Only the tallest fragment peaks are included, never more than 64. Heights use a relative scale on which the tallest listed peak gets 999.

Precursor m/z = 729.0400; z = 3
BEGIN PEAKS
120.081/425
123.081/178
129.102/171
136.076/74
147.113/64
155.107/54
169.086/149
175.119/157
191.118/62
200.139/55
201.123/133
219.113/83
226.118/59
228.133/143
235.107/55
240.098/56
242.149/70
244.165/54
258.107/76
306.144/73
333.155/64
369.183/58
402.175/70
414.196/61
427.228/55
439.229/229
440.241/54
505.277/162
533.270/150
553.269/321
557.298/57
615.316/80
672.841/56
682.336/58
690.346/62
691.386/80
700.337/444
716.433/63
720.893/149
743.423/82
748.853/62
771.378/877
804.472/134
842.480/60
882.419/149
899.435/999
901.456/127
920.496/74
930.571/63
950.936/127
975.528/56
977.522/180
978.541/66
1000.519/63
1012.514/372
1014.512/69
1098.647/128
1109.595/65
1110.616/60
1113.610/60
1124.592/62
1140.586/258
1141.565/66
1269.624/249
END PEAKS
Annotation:
- y1+, 175.119
- y3+, 439.229
- y4+, 553.269
- y5+, 700.337
- y6+, 771.378
- y7+, 899.435
- y8+, 1012.514
- y9+, 1140.586
- y10+, 1269.624
- b2+, 219.113
- b3+, 333.155
- b5+, 533.270
- y5-H2O+, 682.336
- y7-NH3+, 882.419
- y11-H2O++, 690.346
- b4-H2O+, 402.175
- b6-NH3+, 615.316
- a2+, 191.118
- a5+, 505.277
- internal-VQ-CO, 200.139
- internal-SL, 201.123
- internal-VQ, 228.133
- internal-QL, 242.149
- internal-QQ[+0.9840], 258.107
- internal-GVQQ[+0.9840], 414.196
- immonium F, 120.081
- immonium Y, 136.076
Rank 1: FANSLVGVQQ[+0.9840]QLQAFNTYR
Est. probability: 0.50
Next best: FANSLVGVQQQ[+0.9840]LQAFNTYR (0.40); FANSLVGVQ[+0.9840]QQLQAFNTYR (0.05)
Protein match: Spectrin beta chain, non-erythrocytic 1 (SPTBN1, Q01082); Location: 330-348; Measured neutral mass: 2184.098 Da

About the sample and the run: Material from Homo sapiens was analysed. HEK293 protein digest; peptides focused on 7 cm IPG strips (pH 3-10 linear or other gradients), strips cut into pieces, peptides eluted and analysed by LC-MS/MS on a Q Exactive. Recorded for this sample: run type: fraction series; strain: HEK293; material: cells; fraction: 18. The peptides result from digestion with trypsin. Ions fragmented via HCD.